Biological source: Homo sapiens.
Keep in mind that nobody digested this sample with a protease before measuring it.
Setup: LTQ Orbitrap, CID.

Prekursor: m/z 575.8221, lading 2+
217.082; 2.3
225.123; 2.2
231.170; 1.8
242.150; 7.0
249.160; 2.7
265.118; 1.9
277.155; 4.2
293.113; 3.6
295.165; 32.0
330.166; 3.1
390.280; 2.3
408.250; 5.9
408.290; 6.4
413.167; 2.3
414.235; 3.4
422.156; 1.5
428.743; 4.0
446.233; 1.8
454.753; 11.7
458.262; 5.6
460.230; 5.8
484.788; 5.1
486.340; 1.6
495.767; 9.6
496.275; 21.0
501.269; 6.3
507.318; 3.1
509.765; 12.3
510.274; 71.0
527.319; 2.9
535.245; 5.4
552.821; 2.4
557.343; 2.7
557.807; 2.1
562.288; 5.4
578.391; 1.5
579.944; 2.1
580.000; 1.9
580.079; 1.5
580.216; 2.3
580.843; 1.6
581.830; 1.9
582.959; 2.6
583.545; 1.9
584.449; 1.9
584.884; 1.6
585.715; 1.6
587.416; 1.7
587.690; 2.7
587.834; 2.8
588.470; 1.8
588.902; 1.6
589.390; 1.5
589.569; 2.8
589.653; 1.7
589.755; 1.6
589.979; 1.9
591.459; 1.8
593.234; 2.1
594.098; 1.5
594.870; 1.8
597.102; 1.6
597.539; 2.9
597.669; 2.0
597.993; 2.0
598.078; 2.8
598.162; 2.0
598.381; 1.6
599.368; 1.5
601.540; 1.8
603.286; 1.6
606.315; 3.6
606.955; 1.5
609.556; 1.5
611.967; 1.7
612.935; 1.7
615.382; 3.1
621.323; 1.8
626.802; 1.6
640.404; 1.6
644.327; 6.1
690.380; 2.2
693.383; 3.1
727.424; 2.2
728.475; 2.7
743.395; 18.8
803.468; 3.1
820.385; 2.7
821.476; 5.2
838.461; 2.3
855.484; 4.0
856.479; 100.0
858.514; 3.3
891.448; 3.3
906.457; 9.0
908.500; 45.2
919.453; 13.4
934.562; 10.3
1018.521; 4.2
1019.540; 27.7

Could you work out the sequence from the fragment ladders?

A precursor at m/z 575.8221 with charge 2+ means a neutral mass of 1149.630 Da.

y-ion series, C-terminus onward, starting at 19.018 (water plus a proton):
y2 295.165: +276.147 = tentatively L/I + Y, order unknown
y3 408.250: +113.085 = L/I
y4 507.318: +99.068 = V
y? 693.383: +186.065 = tentatively W, or A + D, or E + G, order unknown
y? 821.476: +128.093 = K
y? 934.562: +113.086 = L/I
MH+ exceeds the last y ion by 216.07, corresponding to tentatively C + L/I, or D + T, or E + S, order unknown

The b series goes from the N-terminus, and its starting value is a proton (1.007):
b2 217.082: +216.075 = tentatively C + L/I, or D + T, or E + S, order unknown
b3 330.166: +113.084 = L/I
b4 458.262: +128.096 = K
b? 644.327: +186.065 = tentatively W, or A + D, or E + G, order unknown
b? 743.395: +99.068 = V
b? 856.479: +113.084 = L/I
b? 1019.540: +163.061 = Y
Going from the last b ion to the whole peptide (MH+ minus water): 113.09 = L/I

Combined: [216.075]LK[186.065]VLYL. These steps give only the mass of each gap. L = Leu or Ile.

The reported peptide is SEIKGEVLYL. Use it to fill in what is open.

The gap of 216.075 is SE, calculated 216.075.
The gap of 186.065 is GE, calculated 186.064.
Calculated mass 1149.628 Da; observed 1149.630 Da.

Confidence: near certain, 99%
Interpreted peaks: 295.17 = y2, 408.25 = y3, 507.32 = y4, 693.38 = y6, 821.48 = y7, 934.56 = y8, 217.08 = b2, 330.17 = b3, 458.26 = b4, 644.33 = b6, 743.40 = b7, 856.48 = b8, 428.74 = b8(2+), 1019.54 = b9, 510.27 = b9(2+), 277.16 = y2-18, 803.47 = y7-18, 838.46 = b8-18, 501.27 = b9-18(2+), 414.24 = KGEV internal